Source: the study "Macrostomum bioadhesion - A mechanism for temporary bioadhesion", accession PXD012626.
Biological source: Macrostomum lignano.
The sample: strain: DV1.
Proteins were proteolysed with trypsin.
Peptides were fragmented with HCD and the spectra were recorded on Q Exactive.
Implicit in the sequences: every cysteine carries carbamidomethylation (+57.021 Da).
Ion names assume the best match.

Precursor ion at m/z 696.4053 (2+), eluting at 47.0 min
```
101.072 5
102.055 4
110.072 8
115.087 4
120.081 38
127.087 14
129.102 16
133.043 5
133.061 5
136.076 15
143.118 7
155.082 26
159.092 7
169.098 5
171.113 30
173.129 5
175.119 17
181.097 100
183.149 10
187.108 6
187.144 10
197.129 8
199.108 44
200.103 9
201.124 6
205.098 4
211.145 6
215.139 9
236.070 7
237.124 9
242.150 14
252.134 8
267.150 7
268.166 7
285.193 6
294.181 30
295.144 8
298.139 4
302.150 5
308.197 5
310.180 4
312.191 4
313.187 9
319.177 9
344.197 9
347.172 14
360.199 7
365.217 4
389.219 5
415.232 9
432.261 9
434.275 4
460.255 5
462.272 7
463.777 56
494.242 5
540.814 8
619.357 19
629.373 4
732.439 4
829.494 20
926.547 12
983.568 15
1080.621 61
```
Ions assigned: 175.119 y1 +R | 619.357 y5 | 732.439 y6 +L | 829.494 y7 +P | 926.547 y8 +P | 463.777 y8++ | 983.568 y9 +G | 1080.621 y10 +P | 540.814 y10++ | 199.108 b2 +PT | 312.191 b3 +L | 181.097 b2-H2O | 294.181 b3-H2O | 171.113 a2 | 127.087 int. PG-CO | 155.082 int. PG | 169.098 int. PA | 183.149 int. LP-CO | 187.144 int. TL-CO | 197.129 int. TL-H2O | 211.145 int. LP | 215.139 int. TL | 252.134 int. PGP | 268.166 int. LPG | 308.197 int. PPL | 365.217 int. LPGP | 462.272 int. PGPPL | 136.076 Imm-Y
Possible sequences:
* PTLPGPPLPAYLR - 99%
Molecular formula: C67H106N16O16; Mass error: -0.9 ppm; Backbone bonds with an ion: 8 of 12; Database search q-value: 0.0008; From protein: NADH dehydrogenase [ubiquinone] 1 beta subcomplex subunit 9 (BOX15_Mlig005215g1, A0A267G047); Residues: 2-14; Species: Macrostomum lignano; Measured neutral mass: 1390.796 Da; Stretches of unproven order: P1-T2, P9-L12